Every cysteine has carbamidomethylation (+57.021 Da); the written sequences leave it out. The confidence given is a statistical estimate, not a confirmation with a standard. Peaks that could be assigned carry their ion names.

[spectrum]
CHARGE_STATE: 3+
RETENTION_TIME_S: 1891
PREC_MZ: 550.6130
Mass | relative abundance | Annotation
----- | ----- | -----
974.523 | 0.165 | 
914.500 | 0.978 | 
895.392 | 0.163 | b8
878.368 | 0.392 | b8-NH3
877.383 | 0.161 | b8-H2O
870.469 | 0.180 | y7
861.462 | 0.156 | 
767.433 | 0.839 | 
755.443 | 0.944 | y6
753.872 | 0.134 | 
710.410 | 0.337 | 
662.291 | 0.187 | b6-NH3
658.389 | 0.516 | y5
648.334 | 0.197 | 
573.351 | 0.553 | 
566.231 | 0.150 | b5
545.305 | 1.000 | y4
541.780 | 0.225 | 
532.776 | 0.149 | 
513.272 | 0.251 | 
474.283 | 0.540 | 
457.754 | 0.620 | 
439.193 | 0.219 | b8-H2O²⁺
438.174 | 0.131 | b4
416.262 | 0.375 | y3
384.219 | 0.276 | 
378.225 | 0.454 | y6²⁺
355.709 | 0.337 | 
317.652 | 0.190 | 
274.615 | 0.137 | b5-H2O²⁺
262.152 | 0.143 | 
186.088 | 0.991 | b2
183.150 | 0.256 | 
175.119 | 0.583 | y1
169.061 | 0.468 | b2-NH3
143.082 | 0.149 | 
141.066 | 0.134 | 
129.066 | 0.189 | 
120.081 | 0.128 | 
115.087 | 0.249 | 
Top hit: QGDHQITDPLEIQR
Estimated probability: 0.99
Other candidates: none
Modifications: none; Formula: C69H112N22O25; Monoisotopic mass: 1648.8169 Da; Matched intensity: 49%; Protein match: Outer membrane protein assembly factor BamC (bamC, A0A6L9JHH5); Residues: 184-197; Measured neutral mass: 1648.817 Da; Order taken from the database: Q1-G2, D3-H4, I6-T7, I12-Q13
Probably co-isolated: GQFGHVWLR [z=2] - y3 474.28, y4 573.35, y5 710.41, y6 767.43, y7 914.50

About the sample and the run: Sample from Photorhabdus laumondii. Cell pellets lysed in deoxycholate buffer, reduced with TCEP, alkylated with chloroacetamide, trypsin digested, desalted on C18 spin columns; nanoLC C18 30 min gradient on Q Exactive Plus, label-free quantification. Proteolysis was carried out with trypsin.